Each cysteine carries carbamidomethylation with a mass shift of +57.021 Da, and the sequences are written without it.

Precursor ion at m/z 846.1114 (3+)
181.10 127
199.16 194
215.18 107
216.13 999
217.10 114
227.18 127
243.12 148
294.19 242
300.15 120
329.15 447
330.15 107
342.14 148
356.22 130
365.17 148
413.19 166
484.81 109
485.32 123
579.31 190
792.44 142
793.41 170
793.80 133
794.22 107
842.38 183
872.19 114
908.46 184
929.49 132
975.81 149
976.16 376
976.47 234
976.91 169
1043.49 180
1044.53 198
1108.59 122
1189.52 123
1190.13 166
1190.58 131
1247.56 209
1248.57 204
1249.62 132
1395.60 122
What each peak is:
  294.19 y2
  365.17 y3
  579.31 y5
  792.44 y7
  929.49 y8
  1043.49 y10
  1190.58 y11
  1247.56 y12
  842.38 y16^2
  216.13 b2
  329.15 b3
  1248.57 y12 13C
Hits:
1. SQIIEVALSNSFGFGGHNVTLAFK [0.90]
Modified residues: none
Elemental formula: C116H178N30O34
Monoisotopic mass: 2535.3122 Da
Precursor error: +0.1 ppm
Matched intensity: 43%
Backbone bonds with an ion: 11 of 23
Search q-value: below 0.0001
Protein match: 3-oxoacyl-[acyl-carrier-protein] synthase 2 (Tery_0451, Q119B4)
Observed mass: 2535.312 Da

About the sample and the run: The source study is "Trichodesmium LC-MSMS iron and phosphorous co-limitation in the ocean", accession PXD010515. Organism(s): Trichodesmium erythraeum IMS101. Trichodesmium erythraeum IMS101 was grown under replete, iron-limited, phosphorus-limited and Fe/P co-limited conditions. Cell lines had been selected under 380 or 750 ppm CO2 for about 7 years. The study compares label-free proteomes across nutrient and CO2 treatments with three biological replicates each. Conditions of this sample: strain: IMS101. Digest: trypsin. Run on Orbitrap Fusion. Fragment masses are of low resolution, good to about 0.5 m/z.